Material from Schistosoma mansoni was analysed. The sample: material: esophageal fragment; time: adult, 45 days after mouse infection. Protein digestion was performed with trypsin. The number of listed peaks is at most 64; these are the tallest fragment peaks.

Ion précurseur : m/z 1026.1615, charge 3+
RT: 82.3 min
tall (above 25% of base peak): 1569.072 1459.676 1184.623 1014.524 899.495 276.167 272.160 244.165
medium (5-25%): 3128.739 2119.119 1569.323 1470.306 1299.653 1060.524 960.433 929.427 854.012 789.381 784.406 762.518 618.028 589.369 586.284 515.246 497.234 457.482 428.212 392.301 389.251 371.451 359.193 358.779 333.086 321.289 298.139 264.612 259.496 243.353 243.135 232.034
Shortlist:
1. [Carbamidomethyl]-TLSSSAQTNLEIDSLC[Carbamidomethyl]DGIDFYTVITR | 0.35
Labelled peaks: 276.167 is y2 | 389.251 is y3 | 589.369 is y5 | 899.495 is y7 | 1014.524 is y8 | 1184.623 is y10 | 1299.653 is y11 | 1459.676 is y12 | 272.160 is b2 | 359.193 is b3 | 1060.524 is b10 | 428.212 is b4-H2O | 515.246 is b5-H2O | 586.284 is b6-H2O | 929.427 is b9-H2O | 244.165 is a2 | 243.135 is LE internal | 333.086 is C[Carbamidomethyl]DG internal